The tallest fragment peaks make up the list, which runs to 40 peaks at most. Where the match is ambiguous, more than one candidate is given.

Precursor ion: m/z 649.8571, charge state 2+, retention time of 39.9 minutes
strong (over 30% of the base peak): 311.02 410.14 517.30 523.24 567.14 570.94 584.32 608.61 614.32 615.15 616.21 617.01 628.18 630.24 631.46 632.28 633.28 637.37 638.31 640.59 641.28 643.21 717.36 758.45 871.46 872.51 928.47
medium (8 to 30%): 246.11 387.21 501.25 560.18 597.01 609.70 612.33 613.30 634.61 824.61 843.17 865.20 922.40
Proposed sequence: EQAVIQEAAIAR
Posterior probability: 0.90
Modified residues: none
Formula: C55H95N17O19
Calculated mass: 1297.6990 Da
Error: +0.5 ppm
Share of listed intensity explained: 33%
Bonds covered: 5 of 11
Order taken from the database: E1-V4, A8-I10, A11-R12
Fragment matches:
* 246.11 = y2
* 311.02 = b3-H2O
* 410.14 = b4-H2O
* 501.25 = y5
* 523.24 = b5-H2O
* 612.33 = y6-H2O
* 613.30 = y6-NH3
* 630.24 = y6
* 640.59 = p-H2O²⁺
* 758.45 = y7
* 871.46 = y8
* 872.51 = y8+i
* 922.40 = b9-H2O

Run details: Cleavage enzyme: trypsin. The experiment used CID for fragmentation. Expect fragment mass errors of up to 0.5 m/z.